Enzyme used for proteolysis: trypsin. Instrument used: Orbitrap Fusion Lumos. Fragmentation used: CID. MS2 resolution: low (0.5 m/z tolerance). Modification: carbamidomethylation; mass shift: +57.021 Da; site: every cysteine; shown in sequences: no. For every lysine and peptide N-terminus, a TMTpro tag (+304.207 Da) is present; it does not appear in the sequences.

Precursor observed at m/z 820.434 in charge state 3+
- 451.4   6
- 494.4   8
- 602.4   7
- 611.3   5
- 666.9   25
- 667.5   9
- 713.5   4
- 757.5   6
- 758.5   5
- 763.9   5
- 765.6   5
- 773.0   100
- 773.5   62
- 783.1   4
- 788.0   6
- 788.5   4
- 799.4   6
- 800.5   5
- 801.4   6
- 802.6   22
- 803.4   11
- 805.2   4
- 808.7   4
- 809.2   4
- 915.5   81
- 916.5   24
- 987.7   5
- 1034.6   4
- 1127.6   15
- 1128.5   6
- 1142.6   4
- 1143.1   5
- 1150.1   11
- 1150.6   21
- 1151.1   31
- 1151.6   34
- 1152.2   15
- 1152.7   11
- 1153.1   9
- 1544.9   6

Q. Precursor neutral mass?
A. Multiplying (m/z − 1.00728) by 3 gives a neutral mass of 2458.280 Da.

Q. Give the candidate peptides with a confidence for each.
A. SSFSSDPDESEGIPLKR - firm, 99%

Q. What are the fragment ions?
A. 987.7 = y6, 494.4 = y6^2, 602.4 = y8^2, 666.9 = y9^2, 1544.9 = y11, 773.0 = y11^2, 1034.6 = y16^2, 713.5 = b4, 915.5 = b6, 1127.6 = b8, 765.6 = b12^2, 1143.1 = b16^2, 763.9 = y11-H2O^2, 451.4 = a2, 916.5 = b6+i, 1128.5 = b8+i

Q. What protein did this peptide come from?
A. Isoform Short of Proliferation marker protein Ki-67 (MKI67, P46013-2), residues 127 to 143.

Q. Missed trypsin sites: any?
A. Yes, 1; the enzyme did not cut after K16.

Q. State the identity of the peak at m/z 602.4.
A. That peak, m/z 602.4, is y8^2: the last 8 residues (SEGIPLKR), charge 2+.

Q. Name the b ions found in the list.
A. b4, b6, b8, b12 and b16.